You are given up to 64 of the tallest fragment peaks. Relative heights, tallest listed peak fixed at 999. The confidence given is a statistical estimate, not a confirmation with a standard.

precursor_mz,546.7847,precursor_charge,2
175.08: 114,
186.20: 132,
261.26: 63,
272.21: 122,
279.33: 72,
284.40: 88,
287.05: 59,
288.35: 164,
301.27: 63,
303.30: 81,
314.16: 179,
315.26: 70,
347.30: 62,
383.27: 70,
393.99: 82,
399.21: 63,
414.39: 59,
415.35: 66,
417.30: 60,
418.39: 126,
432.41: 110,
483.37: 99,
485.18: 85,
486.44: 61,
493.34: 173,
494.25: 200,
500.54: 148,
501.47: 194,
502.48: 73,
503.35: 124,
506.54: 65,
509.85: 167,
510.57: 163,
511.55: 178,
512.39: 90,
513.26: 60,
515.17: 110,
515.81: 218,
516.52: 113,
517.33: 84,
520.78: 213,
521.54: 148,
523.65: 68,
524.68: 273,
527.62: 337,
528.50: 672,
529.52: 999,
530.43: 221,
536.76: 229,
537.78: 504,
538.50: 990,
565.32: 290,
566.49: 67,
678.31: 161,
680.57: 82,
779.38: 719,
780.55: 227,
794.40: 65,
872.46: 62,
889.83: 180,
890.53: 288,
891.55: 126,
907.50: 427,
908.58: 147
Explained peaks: 186.20 = b1; 314.16 = b2; 393.99 = y3 or b7++; 415.35 = b3; 528.50 = b4; 537.78 = parent-H2O++; 565.32 = y5; 566.49 = y5 isotope; 678.31 = y6; 779.38 = y7; 780.55 = y7 isotope; 907.50 = y8; 908.58 = y8 isotope
Plausible peptides: {"(+57.02)-KQTIGNSC(+57.02)K": "80%", "K(+57.02)QTIGNSC(+57.02)K": "10%"}
These differ only in where the modification sits.
From protein: Eukaryotic translation initiation factor 5 (Eif5, P59325); Residues: 115-123; Protein's organism: Mus musculus; Neutral mass: 1091.555 Da

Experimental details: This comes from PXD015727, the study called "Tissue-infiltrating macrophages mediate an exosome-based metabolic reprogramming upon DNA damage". Sample source (organism): Mus musculus. Conditions of this sample: run type: fraction series; material: bone marrow-derived macrophage conditioned medium; medium: serum-free medium; time: 24 hours culture; extract: SDS-PAGE gel slices, in-gel trypsin digest. The peptides come from proteins digested with trypsin. Instrument | LTQ Orbitrap. Fragment masses are of low resolution, good to about 0.5 m/z.